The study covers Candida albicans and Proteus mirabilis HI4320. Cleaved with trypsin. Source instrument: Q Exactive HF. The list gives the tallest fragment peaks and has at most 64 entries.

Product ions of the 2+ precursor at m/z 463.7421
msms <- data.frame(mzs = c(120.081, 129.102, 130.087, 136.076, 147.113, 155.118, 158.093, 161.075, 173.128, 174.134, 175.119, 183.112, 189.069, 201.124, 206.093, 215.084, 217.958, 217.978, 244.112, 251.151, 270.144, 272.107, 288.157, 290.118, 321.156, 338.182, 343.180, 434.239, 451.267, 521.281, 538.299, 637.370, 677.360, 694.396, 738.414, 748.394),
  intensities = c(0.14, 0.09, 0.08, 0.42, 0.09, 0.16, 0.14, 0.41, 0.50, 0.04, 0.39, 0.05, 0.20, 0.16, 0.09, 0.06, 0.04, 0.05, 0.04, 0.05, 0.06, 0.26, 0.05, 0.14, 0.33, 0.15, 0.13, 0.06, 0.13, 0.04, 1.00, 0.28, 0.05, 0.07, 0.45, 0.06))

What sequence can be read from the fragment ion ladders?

For precursor m/z 463.7421 and charge 2+: neutral mass 925.470 Da.

y series, C-terminal residue first, counted from water plus a proton (19.018):
y1 175.119: +156.101 = R
y2 338.182: +163.063 = Y
y3 451.267: +113.085 = L/I
y4 538.299: +87.032 = S
y5 637.370: +99.071 = V
y6 738.414: +101.044 = T
MH+ - last y ion: 188.06 = possibly G + M, or S + T

b ions in order from the N-terminus, measured from a proton (1.007):
b2 189.069: +188.062 = possibly G + M, or S + T
b3 290.118: +101.049 = T

Partial sequence: [188.062]TVSLYR. L = Leu or Ile.

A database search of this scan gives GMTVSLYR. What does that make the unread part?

188.062 Da is GM, whose residues add up to 188.062.
Whole peptide: calculated 925.469 Da, measured 925.470.

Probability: 0.99
Peaks accounted for: [(136.076, "immonium Y"), (158.093, "y1-NH3"), (161.075, "a2"), (173.128, "int(TV-CO)"), (174.134, "int(TV-CO) M+1"), (175.119, "y1"), (183.112, "int(TV-H2O)"), (189.069, "b2"), (201.124, "int(TV)"), (270.144, "int(TVS-H2O)"), (272.107, "b3-H2O"), (288.157, "int(TVS)"), (290.118, "b3"), (321.156, "y2-NH3"), (338.182, "y2"), (434.239, "y3-NH3"), (451.267, "y3"), (538.299, "y4"), (637.370, "y5"), (738.414, "y6")]